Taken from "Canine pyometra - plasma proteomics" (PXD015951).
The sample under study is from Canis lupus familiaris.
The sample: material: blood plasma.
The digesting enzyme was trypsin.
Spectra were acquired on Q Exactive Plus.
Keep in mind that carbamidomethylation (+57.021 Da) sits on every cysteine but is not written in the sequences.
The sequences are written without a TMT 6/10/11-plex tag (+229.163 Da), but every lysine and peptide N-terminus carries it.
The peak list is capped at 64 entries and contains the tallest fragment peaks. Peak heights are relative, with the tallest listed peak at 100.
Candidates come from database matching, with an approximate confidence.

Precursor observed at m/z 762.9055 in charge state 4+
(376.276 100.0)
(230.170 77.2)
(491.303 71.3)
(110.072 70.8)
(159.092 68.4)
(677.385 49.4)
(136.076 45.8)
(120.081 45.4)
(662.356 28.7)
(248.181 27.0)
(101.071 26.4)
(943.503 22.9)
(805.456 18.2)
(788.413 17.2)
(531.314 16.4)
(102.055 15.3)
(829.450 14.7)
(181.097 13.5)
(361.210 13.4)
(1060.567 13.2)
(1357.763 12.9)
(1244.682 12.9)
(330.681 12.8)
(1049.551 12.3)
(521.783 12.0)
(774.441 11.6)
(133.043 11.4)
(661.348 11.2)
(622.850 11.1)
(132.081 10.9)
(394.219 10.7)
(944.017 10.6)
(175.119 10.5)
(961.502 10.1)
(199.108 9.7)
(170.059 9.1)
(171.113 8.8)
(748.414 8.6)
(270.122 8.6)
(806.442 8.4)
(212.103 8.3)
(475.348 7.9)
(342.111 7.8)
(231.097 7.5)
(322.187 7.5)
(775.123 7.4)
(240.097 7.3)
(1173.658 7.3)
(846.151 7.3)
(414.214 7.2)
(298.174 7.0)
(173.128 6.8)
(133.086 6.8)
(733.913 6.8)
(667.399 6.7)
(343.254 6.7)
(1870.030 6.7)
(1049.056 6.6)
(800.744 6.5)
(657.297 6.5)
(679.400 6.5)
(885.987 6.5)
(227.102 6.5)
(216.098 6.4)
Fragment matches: 376.28: y1 +K, 491.30: y2 +D, 677.39: y3 +W, 805.46: y4 +Q, 361.21: b1 +M, 531.31: b3 +IG, 662.36: b4 +M, 961.50: b7 +TPT, 1060.57: b8 +V, 1173.66: b9 +I, 1244.68: b10 +A, 1357.76: b11 +L, 829.45: b13^2 +HY, 885.99: b14^2 +L, 943.50: b15^2 +D, 330.68: y3-NH3^2, 788.41: y4-NH3, 394.22: y4-H2O^2, 1049.06: b17-H2O^2, 1049.55: b17-NH3^2, 171.11: IG internal, 181.10: TP-H2O internal, 199.11: TP internal, 231.10: TE internal, 298.17: PTV internal, 322.19: ALH internal, 414.21: LHY internal, 101.07: immonium Q, 102.06: immonium E, 110.07: immonium H, 136.08: immonium Y, 159.09: immonium W, 230.17: tag ion
Interpretation: MIGMTPTVIALHYLDQTEQWDK (0.99)
PTMs: only the fixed ones | Monoisotopic mass: 3047.5866 Da | Mass error: +2.1 ppm | Share of listed intensity explained: 72% | Backbone bonds with an ion: 15 of 21 | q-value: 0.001 | Species: Canis lupus | Cleavage: one end was not made by the enzyme